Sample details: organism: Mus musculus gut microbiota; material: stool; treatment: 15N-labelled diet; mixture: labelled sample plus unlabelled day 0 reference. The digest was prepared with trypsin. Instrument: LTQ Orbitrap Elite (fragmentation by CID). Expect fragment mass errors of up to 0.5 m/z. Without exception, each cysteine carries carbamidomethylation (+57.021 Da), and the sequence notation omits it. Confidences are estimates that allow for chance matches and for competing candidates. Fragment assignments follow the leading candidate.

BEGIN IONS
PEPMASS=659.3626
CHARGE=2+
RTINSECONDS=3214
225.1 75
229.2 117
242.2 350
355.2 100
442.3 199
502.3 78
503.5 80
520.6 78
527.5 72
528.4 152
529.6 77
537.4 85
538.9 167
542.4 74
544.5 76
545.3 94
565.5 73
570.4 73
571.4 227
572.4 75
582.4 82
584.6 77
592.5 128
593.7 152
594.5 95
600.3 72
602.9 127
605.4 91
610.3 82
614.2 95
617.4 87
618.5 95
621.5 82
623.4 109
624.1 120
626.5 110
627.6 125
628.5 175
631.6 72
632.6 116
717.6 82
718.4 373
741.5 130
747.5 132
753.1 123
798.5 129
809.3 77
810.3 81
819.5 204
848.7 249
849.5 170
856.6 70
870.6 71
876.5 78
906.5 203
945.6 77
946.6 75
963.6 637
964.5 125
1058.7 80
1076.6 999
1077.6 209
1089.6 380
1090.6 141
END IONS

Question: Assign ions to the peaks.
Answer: 229.2 -> y2, 442.3 -> y4, 571.4 -> y5, 718.4 -> y6, 819.5 -> y7, 906.5 -> y8, 963.6 -> y9, 1076.6 -> y10, 538.9 -> y10++, 602.9 -> y11++, 242.2 -> b2, 355.2 -> b3, 600.3 -> b6, 747.5 -> b7, 876.5 -> b8, 1089.6 -> b10, 545.3 -> b10++, 945.6 -> y9-H2O, 1058.7 -> y10-H2O, 225.1 -> b2-NH3, 582.4 -> b6-H2O, 964.5 -> y9 13C, 1077.6 -> y10 13C, 1090.6 -> b10 13C

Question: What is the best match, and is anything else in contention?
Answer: IQIGSTFEGRPI
Match confidence: almost certain
Other contenders: n/a

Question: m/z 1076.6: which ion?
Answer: m/z 1076.6 corresponds to y10, i.e. the last 10 residues (IGSTFEGRPI), charge 1+.

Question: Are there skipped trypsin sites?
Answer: Zero missed sites.